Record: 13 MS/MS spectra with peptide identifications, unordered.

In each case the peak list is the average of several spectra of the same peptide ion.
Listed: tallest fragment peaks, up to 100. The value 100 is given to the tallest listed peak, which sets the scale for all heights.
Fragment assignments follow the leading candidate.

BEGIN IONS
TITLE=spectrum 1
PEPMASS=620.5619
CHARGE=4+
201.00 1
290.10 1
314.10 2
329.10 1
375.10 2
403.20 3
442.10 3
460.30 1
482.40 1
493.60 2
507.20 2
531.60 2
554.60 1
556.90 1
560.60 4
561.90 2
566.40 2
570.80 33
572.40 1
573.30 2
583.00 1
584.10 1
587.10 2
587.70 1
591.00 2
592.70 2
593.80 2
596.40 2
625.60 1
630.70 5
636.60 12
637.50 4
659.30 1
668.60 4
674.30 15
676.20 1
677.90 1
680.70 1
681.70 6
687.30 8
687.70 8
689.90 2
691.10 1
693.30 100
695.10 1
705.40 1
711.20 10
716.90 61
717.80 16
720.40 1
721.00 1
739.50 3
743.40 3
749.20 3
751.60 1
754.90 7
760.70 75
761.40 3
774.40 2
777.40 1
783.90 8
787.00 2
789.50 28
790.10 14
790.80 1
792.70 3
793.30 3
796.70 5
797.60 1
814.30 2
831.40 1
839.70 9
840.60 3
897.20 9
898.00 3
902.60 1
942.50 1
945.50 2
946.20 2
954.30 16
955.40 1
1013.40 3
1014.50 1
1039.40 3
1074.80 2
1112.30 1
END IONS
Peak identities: 403.20 -> b4, 573.30 -> b6, 596.40 -> y5, 636.60 -> y17 3+, 674.30 -> y18 3+, 687.30 -> b7, 689.90 -> y12 2+, 693.30 -> y19 3+, 716.90 -> y20 3+, 739.50 -> y13 2+, 743.40 -> y6, 760.70 -> y21 3+ or b15-H2O 2+, 789.50 -> y22 3+, 814.30 -> y7, 839.70 -> y15 2+, 897.20 -> y16 2+, 954.30 -> y17 2+, 1013.40 -> y9, 1014.50 -> y9 13C, 1074.80 -> y20 2+
Best hit: ISMAGLNNSNVEHVAQAFNHAVR
Confidence: almost certain
Next best: nothing close
PTMs: none; Order taken from the database: S2-M3, S9-N10, E12-V14, A15-Q16, N19-R23

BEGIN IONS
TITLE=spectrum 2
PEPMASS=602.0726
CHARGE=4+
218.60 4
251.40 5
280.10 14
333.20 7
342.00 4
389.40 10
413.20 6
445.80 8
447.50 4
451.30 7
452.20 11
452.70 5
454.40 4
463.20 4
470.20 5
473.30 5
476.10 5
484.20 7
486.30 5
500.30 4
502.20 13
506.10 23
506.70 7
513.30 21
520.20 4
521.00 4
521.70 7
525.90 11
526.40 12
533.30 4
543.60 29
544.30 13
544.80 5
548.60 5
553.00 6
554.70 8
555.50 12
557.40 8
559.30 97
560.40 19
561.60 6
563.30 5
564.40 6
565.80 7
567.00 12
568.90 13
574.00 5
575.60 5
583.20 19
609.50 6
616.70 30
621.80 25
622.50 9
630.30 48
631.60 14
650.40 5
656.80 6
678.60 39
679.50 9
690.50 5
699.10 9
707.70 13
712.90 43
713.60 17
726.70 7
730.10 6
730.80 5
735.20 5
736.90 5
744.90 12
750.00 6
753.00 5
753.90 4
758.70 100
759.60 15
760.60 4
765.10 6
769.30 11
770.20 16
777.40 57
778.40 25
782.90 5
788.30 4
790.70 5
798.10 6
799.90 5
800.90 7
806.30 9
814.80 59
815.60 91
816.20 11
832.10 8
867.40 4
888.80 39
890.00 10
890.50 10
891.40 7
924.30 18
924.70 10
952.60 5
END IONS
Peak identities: 333.20 -> y3, 389.40 -> y7 2+, 525.90 -> y9 2+, 559.30 -> y5, 621.80 -> b11 2+, 630.30 -> y6, 678.60 -> b12 2+, 758.70 -> b13 2+, 770.20 -> y13 2+, 777.40 -> y7, 778.40 -> y7 13C, 814.80 -> b14 2+, 888.80 -> b15 2+, 890.50 -> y8, 891.40 -> y8 13C, 924.30 -> b16 2+
Best hit: LHPLVIGHFDLIC[Carbamidomethyl]LFAPEDAK
Confidence: almost certain
Next best: nothing close
PTMs: carbamidomethylation on C13; Order taken from the database: L1-H8, F9-L11, P17-E18, D19-K21

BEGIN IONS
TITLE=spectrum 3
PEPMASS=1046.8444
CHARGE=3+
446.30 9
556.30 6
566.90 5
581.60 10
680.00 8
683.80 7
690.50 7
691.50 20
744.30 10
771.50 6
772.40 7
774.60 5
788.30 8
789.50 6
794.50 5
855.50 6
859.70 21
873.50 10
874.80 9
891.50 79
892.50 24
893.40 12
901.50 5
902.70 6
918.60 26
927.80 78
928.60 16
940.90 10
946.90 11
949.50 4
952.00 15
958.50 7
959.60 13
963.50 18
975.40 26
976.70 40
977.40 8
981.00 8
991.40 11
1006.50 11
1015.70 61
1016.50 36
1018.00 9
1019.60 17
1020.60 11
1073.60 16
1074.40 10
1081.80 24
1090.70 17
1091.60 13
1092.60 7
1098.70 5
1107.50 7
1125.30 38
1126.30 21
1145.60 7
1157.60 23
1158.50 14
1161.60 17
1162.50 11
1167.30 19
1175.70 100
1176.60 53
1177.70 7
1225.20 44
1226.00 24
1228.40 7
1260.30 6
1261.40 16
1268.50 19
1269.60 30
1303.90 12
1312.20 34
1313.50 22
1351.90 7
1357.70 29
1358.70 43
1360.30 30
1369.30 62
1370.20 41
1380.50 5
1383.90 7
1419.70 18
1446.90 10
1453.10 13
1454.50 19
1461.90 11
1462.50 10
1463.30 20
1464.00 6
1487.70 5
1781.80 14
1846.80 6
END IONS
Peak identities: 581.60 -> y12 2+, 690.50 -> b7, 771.50 -> b8-H2O, 772.40 -> b8-NH3, 794.50 -> y8, 873.50 -> y9-H2O or b9-NH3, 891.50 -> y9 or b17 2+, 918.60 -> y18-H2O 2+, 927.80 -> y18 2+, 949.50 -> a10, 975.40 -> y29 3+, 977.40 -> b10, 1018.00 -> y30 3+, 1019.60 -> y10, 1020.60 -> y10 13C, 1073.60 -> y11-NH3 or b11-H2O, 1081.80 -> y21 2+, 1090.70 -> y11, 1125.30 -> y22 2+, 1161.60 -> y12, 1162.50 -> y12 13C, 1175.70 -> y23 2+, 1225.20 -> y24 2+, 1268.50 -> y25 2+ or b13-NH3, 1312.20 -> y26 2+, 1357.70 -> y14, 1360.30 -> b27 2+ or y27-H2O 2+, 1369.30 -> y27 2+, 1462.50 -> y29 2+, 1487.70 -> b30-H2O 2+, 1781.80 -> b17
Best hit: SQSVNSSVTSNPPHTEEPVAAKPEASSTATK
Confidence: almost certain
Next best: nothing close
PTMs: none; Order taken from the database: S3-V4, N11-P13, H14-E17, P18-V19, K22-P23, E24-K31

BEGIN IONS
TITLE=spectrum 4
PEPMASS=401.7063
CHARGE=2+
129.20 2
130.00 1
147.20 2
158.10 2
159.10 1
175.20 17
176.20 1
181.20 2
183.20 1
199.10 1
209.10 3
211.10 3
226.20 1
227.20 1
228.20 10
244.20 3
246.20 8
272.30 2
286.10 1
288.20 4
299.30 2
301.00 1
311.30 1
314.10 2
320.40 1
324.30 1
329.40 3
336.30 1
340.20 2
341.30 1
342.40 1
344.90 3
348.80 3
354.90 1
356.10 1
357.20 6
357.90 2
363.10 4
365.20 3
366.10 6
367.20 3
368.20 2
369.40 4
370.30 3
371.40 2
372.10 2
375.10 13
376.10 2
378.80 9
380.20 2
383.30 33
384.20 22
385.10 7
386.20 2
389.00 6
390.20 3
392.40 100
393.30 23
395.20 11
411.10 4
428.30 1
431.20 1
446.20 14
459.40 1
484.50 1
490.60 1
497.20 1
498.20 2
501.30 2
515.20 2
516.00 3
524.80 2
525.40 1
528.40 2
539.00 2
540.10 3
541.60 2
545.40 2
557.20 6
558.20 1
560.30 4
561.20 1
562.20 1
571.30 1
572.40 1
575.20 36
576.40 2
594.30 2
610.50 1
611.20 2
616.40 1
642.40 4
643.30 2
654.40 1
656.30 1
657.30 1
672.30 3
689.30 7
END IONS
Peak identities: 175.20 -> y1, 211.10 -> b2-NH3, 228.20 -> b2, 246.20 -> y2, 340.20 -> b3-NH3, 375.10 -> y3, 376.10 -> y3 13C, 392.40 -> prec-H2O 2+, 411.10 -> b4-NH3, 446.20 -> y4, 575.20 -> y5, 611.20 -> b6-NH3, 672.30 -> y6-NH3, 689.30 -> y6
Best hit: INEAEAR
Confidence: almost certain
Next best: nothing close
PTMs: none; Order taken from the database: none

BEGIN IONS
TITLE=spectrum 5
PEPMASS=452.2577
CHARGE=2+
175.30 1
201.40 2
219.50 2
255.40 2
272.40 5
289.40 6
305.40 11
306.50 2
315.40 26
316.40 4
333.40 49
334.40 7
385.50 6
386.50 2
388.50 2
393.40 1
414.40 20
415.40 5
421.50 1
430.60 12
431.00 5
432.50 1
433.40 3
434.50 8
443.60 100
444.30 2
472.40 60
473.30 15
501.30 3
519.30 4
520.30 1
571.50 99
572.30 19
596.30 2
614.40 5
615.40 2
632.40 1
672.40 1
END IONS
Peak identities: 272.40 -> y2, 305.40 -> a3, 315.40 -> b3-H2O, 333.40 -> b3, 385.50 -> y3, 386.50 -> y3 13C, 414.40 -> b4-H2O, 443.60 -> prec-H2O 2+, 472.40 -> y4, 473.30 -> y4 13C, 501.30 -> b5-H2O, 519.30 -> b5, 520.30 -> b5 13C, 571.50 -> y5, 614.40 -> b6-H2O
Best hit: M[Oxidation]GKVSLPR
Confidence: almost certain
Next best: nothing close
PTMs: oxidation on M1; Order taken from the database: M1-K3, P7-R8

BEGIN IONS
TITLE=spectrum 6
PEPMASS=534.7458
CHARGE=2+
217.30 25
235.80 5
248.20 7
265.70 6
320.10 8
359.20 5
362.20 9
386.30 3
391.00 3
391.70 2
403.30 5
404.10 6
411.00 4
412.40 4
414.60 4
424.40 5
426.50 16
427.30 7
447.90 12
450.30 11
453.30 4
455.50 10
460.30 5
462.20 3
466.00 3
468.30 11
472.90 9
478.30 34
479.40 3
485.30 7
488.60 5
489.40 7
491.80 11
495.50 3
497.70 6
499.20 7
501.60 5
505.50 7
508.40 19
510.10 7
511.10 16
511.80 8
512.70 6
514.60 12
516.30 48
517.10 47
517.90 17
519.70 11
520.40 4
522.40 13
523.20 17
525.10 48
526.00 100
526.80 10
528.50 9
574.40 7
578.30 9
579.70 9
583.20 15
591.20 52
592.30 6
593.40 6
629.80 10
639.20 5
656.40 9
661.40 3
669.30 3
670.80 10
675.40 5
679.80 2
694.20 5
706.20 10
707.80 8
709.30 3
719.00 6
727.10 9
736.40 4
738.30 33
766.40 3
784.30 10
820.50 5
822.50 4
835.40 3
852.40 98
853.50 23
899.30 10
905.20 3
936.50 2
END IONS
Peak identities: 217.30 -> b2, 248.20 -> y2, 478.30 -> y4, 479.40 -> y4 13C, 526.00 -> prec-H2O 2+, 591.20 -> y5, 592.30 -> y5 13C, 706.20 -> b6, 738.30 -> y6, 835.40 -> y7-NH3, 852.40 -> y7, 853.50 -> y7 13C
Best hit: SENFLDDTK
Confidence: almost certain
Next best: nothing close
PTMs: none; Order taken from the database: S1-E2, T8-K9

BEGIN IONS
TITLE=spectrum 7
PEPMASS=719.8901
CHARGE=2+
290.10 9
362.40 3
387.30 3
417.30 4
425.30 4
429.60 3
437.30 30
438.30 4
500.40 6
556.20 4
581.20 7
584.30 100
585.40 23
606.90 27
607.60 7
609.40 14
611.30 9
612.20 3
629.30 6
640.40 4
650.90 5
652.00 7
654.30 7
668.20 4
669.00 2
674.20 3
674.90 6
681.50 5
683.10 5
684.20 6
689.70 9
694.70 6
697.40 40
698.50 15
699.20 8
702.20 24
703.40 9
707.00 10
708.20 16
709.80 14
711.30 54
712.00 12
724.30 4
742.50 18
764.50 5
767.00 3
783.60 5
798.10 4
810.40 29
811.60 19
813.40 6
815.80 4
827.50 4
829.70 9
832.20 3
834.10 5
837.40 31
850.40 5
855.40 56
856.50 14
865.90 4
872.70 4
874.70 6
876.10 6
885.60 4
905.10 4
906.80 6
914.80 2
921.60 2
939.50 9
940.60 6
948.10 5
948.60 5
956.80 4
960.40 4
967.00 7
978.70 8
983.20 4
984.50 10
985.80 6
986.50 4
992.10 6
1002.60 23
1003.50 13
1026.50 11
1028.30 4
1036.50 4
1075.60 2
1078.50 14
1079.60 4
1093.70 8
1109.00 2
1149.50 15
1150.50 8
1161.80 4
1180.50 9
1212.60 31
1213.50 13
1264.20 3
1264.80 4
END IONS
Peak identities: 290.10 -> y2, 437.30 -> y3, 438.30 -> y3 13C, 500.40 -> b4, 584.30 -> y4, 585.40 -> y4 13C, 606.90 -> y9 2+, 611.30 -> b5-H2O, 612.20 -> b5-H2O 13C, 629.30 -> b5, 697.40 -> y5, 698.50 -> y5 13C, 711.30 -> prec-H2O 2+, 742.50 -> b6, 810.40 -> y6, 811.60 -> y6 13C, 827.50 -> a7, 837.40 -> b7-H2O, 855.40 -> b7, 856.50 -> b7 13C, 939.50 -> y7, 940.60 -> y7 13C, 984.50 -> b8-H2O, 1002.60 -> b8, 1003.50 -> b8 13C, 1026.50 -> y8, 1149.50 -> b9, 1150.50 -> b9 13C, 1212.60 -> y9, 1213.50 -> y9 13C, 1264.80 -> b10
Best hit: LIWSELLFFDR
Confidence: almost certain
Next best: nothing close
PTMs: none; Order taken from the database: none

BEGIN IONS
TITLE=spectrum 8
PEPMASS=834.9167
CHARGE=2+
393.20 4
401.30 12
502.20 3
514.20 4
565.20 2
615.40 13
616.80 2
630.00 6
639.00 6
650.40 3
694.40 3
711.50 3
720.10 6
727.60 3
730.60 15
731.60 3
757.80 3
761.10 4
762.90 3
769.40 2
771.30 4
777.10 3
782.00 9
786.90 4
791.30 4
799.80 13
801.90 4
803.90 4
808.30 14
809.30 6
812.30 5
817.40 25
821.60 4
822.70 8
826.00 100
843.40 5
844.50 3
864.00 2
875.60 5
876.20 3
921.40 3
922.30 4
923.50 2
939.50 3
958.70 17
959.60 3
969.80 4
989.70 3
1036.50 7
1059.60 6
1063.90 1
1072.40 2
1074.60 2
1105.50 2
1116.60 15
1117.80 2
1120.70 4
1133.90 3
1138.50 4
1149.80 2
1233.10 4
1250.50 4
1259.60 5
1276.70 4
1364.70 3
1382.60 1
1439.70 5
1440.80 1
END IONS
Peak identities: 393.20 -> b3, 401.30 -> y3, 615.40 -> y5, 730.60 -> y6, 731.60 -> y6 13C, 808.30 -> b7-H2O, 826.00 -> prec-H2O 2+, 921.40 -> b8-H2O, 922.30 -> b8-NH3, 939.50 -> b8, 958.70 -> y8, 959.60 -> y8 13C, 1059.60 -> y9, 1116.60 -> y10, 1138.50 -> b10-NH3, 1250.50 -> b11-H2O, 1259.60 -> y11-NH3, 1276.70 -> y11, 1439.70 -> y12, 1440.80 -> y12 13C
Best hit: QTYC[Carbamidomethyl]GTDIDTILIR
Confidence: almost certain
Next best: nothing close
PTMs: carbamidomethylation on C4; Order taken from the database: Q1-T2, D7-I8, T10-I11, L12-R14

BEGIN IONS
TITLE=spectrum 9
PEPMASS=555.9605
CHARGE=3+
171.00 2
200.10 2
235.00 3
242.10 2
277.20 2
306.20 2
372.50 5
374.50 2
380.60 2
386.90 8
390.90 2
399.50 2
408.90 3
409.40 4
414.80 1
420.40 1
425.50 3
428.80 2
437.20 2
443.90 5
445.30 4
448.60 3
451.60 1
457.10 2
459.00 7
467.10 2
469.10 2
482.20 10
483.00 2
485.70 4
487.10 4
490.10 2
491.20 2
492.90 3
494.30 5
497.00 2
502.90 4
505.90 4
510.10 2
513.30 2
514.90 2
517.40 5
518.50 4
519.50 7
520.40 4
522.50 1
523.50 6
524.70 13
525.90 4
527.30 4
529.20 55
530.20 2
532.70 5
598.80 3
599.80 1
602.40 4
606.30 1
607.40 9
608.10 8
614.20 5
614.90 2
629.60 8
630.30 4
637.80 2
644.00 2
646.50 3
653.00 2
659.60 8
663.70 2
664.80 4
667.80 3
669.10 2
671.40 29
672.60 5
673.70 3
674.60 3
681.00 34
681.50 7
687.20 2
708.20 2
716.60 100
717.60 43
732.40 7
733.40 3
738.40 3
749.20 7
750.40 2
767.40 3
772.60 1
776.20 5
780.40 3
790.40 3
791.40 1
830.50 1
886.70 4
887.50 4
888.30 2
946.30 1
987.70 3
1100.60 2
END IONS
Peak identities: 235.00 -> b2, 306.20 -> b3, 443.90 -> y8 2+, 494.30 -> y9 2+, 602.40 -> y6, 607.40 -> y11 2+, 681.00 -> y12 2+, 716.60 -> y13 2+, 780.40 -> b7
Best hit: SM[Oxidation]AFLLTHFDVLGAK
Confidence: almost certain
Next best: nothing close
PTMs: oxidation on M2; Order taken from the database: S1-M2, H8-F9, D10-K15

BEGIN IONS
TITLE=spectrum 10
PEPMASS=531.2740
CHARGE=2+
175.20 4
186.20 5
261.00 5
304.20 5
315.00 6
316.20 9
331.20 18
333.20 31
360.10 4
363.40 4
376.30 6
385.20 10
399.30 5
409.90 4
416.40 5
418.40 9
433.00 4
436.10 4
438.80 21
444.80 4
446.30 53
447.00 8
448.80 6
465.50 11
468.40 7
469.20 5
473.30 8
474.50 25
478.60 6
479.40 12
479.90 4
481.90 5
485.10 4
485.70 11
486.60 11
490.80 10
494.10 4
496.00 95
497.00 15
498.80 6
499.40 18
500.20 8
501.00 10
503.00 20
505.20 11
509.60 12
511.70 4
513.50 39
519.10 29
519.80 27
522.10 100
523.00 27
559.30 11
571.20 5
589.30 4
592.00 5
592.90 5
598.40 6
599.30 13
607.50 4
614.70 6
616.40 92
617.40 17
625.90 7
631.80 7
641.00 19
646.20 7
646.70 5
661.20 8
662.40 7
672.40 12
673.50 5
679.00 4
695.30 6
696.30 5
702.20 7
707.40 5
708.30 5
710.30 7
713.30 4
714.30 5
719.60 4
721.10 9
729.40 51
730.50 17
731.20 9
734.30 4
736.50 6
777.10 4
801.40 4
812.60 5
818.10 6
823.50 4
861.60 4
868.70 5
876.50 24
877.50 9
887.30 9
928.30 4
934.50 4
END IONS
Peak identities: 175.20 -> y1, 186.20 -> b2, 316.20 -> b3-NH3, 331.20 -> y3, 333.20 -> b3, 438.80 -> y8 2+, 446.30 -> y4 or b4, 474.50 -> y9 2+, 522.10 -> prec-H2O 2+, 559.30 -> y5, 599.30 -> b6-NH3, 616.40 -> y6, 617.40 -> y6 13C, 713.30 -> b7-H2O, 729.40 -> y7, 730.50 -> y7 13C, 876.50 -> y8, 877.50 -> y8 13C
Best hit: NAM[Oxidation]IGLDGVR
Confidence: almost certain
Next best: nothing close
PTMs: oxidation on M3; Order taken from the database: L6-D7, G8-V9

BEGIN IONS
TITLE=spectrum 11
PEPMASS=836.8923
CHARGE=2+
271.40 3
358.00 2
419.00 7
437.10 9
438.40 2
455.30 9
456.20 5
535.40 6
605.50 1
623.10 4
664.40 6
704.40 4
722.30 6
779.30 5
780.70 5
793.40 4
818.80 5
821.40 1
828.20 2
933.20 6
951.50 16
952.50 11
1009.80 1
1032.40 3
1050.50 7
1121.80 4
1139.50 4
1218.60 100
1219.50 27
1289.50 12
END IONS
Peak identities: 437.10 -> b6-H2O, 455.30 -> b6, 535.40 -> y5, 623.10 -> b8, 664.40 -> y6, 704.40 -> b9-H2O, 722.30 -> b9, 951.50 -> y9, 952.50 -> y9 13C, 1032.40 -> y10-H2O, 1050.50 -> y10, 1218.60 -> y12, 1219.50 -> y12 13C, 1289.50 -> y13
Best hit: PSAGAAPAVGDDESVSSR
Confidence: highly likely
Next best: nothing close
PTMs: none; Order taken from the database: P1-A5, P7-A8, G10-D12, S14-R18

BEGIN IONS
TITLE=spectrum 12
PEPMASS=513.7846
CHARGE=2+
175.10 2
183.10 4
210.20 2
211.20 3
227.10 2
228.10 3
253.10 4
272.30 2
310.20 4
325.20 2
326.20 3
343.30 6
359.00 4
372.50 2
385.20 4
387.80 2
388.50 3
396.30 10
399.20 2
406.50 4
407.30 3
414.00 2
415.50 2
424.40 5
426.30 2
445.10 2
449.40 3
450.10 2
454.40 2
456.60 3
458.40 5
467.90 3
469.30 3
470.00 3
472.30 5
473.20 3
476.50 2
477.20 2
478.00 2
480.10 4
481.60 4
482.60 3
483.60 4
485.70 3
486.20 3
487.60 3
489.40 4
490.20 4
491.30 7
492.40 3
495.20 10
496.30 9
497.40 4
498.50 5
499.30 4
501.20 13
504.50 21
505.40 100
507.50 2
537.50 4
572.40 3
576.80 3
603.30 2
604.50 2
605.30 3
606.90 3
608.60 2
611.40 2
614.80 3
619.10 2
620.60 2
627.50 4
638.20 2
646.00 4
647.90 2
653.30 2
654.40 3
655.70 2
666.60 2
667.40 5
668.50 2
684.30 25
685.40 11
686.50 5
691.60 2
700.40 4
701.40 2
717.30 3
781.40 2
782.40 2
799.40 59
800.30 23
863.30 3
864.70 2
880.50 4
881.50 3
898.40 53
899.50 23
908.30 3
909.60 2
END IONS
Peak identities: 210.20 -> b2-H2O, 211.20 -> b2-NH3, 228.10 -> b2, 310.20 -> y2, 325.20 -> b3-H2O, 326.20 -> b3-NH3, 472.30 -> b4-H2O, 490.20 -> b4, 504.50 -> prec-H2O 2+, 603.30 -> b5, 684.30 -> y5, 685.40 -> y5 13C, 700.40 -> b6-NH3, 701.40 -> b6-NH3 13C, 717.30 -> b6, 781.40 -> y6-H2O, 799.40 -> y6, 800.30 -> y6 13C, 898.40 -> y7, 899.50 -> y7 13C
Best hit: KVDFLNYK
Confidence: almost certain
Next best: nothing close
PTMs: none; Order taken from the database: Y7-K8

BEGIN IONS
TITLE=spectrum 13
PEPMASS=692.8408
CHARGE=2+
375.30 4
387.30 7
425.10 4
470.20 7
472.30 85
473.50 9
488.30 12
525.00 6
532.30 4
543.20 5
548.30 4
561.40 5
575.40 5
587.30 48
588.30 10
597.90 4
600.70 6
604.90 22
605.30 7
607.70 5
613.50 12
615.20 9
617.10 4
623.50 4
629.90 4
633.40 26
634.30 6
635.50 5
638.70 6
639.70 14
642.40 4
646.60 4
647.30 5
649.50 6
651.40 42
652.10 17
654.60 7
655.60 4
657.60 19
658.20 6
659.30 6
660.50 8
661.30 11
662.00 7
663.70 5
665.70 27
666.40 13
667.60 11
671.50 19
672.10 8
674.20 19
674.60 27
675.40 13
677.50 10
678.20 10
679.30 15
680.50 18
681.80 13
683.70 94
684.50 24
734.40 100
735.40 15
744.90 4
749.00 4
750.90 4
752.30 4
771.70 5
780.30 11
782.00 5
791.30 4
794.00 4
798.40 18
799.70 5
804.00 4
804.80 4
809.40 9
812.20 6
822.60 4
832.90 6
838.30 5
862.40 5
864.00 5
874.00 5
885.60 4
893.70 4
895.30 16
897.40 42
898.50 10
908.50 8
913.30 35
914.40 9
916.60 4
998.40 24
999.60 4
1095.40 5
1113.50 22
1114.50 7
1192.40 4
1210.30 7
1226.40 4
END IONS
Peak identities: 375.30 -> y3, 387.30 -> b4, 470.20 -> b5-H2O, 472.30 -> y4, 488.30 -> b5, 587.30 -> y5, 588.30 -> y5 13C, 651.40 -> b6, 683.70 -> prec-H2O 2+, 734.40 -> y6, 735.40 -> y6 13C, 780.30 -> b7-H2O, 798.40 -> b7, 895.30 -> b8-H2O, 897.40 -> y7, 898.50 -> y7 13C, 913.30 -> b8, 914.40 -> b8 13C, 998.40 -> y8, 999.60 -> y8 13C, 1095.40 -> y9-H2O, 1113.50 -> y9, 1114.50 -> y9 13C
Best hit: SALDTYFDPSIR
Confidence: almost certain
Next best: nothing close
PTMs: none; Order taken from the database: S1-L3, S10-R12

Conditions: The sample comes from Schizosaccharomyces pombe. The technique used to fragment the peptides was CID. Fragments were measured at unit resolution, so match them within 0.5 m/z.